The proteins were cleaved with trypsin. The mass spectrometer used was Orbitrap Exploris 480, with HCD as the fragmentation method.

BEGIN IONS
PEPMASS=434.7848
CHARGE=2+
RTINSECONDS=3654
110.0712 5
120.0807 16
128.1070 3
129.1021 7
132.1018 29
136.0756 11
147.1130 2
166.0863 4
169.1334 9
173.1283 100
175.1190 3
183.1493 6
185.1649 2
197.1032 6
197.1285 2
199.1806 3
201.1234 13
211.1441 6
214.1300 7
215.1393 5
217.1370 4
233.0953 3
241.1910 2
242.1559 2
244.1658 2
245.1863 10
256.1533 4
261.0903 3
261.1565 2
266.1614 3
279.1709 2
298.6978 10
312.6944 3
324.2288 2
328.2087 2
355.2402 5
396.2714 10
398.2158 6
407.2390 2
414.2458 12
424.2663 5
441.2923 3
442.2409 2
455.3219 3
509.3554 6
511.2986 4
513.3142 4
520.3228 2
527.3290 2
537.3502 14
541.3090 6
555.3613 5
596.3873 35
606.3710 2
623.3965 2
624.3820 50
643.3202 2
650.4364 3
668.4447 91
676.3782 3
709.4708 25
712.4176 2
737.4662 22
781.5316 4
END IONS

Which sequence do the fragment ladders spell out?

With m/z 434.7848 and charge 2+, the precursor has a neutral mass of 867.555 Da.

y series, read from the C-terminus, beginning at water plus a proton (19.018):
y1 132.1018: +113.0840 = L/I
y2 245.1863: +113.0845 = L/I
y4 455.3219: +210.1356 = a gap that may be L/I + P (this step gives no order)
y6 668.4447: +213.1228 = a gap that may be G + R, or N + V (this step gives no order)
y7 781.5316: +113.0869 = L/I
From: last y ion; to: whole peptide (MH+); difference: 87.03 = S

b series | from N-terminus | start H+ (1.007):
b2 201.1234: +200.1161 = a gap that may be L/I + S, or T + V (this step gives no order)
b4 414.2458: +213.1224 = a gap that may be G + R, or N + V (this step gives no order)
b5 511.2986: +97.0528 = P
b6 624.3820: +113.0834 = L/I
b7 737.4662: +113.0842 = L/I
Last b -> MH+ - H2O (whole peptide): 113.09 = L/I

Sequence with mass gaps: SL(213.1224 Da)PLLL. Any L could be I.

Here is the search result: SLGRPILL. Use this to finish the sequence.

GR accounts for the 213.1224 gap (calc. 213.123).
Peptide mass: 867.554 Da (calculated).

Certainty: 98%
Ion assignments:
132.1018	y1
173.1283	a2
183.1493	internal PI-CO
201.1234	b2
211.1441	internal PI
214.1300	internal GR
245.1863	y2
256.1533	b5++
312.6944	b6++
324.2288	internal PIL
414.2458	b4
424.2663	internal LGRP
455.3219	y4
511.2986	b5
596.3873	a6
606.3710	b6-H2O
624.3820	b6
668.4447	y6
709.4708	a7
737.4662	b7
781.5316	y7